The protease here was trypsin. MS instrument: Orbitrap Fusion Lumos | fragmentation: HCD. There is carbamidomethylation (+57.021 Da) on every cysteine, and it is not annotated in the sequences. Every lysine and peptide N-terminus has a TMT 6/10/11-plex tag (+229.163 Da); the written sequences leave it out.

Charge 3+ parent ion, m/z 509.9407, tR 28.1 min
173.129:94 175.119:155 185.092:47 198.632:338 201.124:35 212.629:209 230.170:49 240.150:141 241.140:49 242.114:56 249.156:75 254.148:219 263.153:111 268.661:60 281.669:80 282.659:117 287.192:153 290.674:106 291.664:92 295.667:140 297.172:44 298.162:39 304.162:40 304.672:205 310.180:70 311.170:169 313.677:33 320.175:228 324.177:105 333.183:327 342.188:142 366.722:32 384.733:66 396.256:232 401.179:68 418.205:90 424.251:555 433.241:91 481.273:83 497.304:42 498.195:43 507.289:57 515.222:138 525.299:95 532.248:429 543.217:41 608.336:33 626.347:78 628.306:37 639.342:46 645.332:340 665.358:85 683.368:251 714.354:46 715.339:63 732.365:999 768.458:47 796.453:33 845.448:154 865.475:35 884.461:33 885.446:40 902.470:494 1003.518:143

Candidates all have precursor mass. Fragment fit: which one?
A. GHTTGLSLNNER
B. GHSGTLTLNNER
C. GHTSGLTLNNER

Option A: GHTTGLSLNNER. A count of matched b and y ions gives 19 for A, 8 for B and 11 for C.

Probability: 0.99
Assigned peaks:
173.129 → int LS-CO
175.119 → y1
201.124 → int LS
212.629 → b2++
230.170 → intact tag
254.148 → b3-H2O++
263.153 → b3++
287.192 → b1
304.162 → y2
304.672 → b4-H2O++
313.677 → b4++
333.183 → b5-H2O++
342.188 → b5++
396.256 → a2
401.179 → y3-NH3
418.205 → y3
424.251 → b2
433.241 → b7-H2O++
497.304 → a3
507.289 → b3-H2O
515.222 → y4-NH3
525.299 → b3
532.248 → y4
608.336 → b4-H2O
626.347 → b4
628.306 → y5-NH3
645.332 → y5
665.358 → b5-H2O
683.368 → b5
714.354 → y6-H2O
715.339 → y6-NH3
732.365 → y6
768.458 → a6
796.453 → b6
845.448 → y7
865.475 → b7-H2O
884.461 → y8-H2O
885.446 → y8-NH3
902.470 → y8
1003.518 → y9